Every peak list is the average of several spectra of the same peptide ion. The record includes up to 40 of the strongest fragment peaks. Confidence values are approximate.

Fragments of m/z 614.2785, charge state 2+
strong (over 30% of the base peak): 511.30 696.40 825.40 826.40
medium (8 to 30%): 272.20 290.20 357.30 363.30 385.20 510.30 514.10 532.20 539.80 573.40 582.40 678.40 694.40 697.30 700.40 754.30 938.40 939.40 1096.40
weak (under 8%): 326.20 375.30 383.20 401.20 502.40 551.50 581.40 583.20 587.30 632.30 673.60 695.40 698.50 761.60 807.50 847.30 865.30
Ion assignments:
y3 +STR 363.30
y4 +M[Oxidation] 510.30
y5 +W 696.40
y6 +E 825.40
y7 +I 938.40
b3 +MGT 290.20
b5 +IE 532.20
b7 +WM[Oxidation] 865.30
y5-H2O 678.40
y6-H2O 807.50
y8-H2O^2 511.30
y9-H2O^2 539.80
b3-H2O 272.20
b4-H2O 385.20
b6-H2O 700.40
b7-H2O 847.30
a4 375.30
y5+i 697.30
y6+i 826.40
y7+i 939.40
Proposed peptide: MGTIEWM[Oxidation]STR (99%)
Mods: oxidation on M7

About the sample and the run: Material from Escherichia coli was analysed. MS/MS fragmentation: CID. Fragment m/z values are accurate only to about 0.5.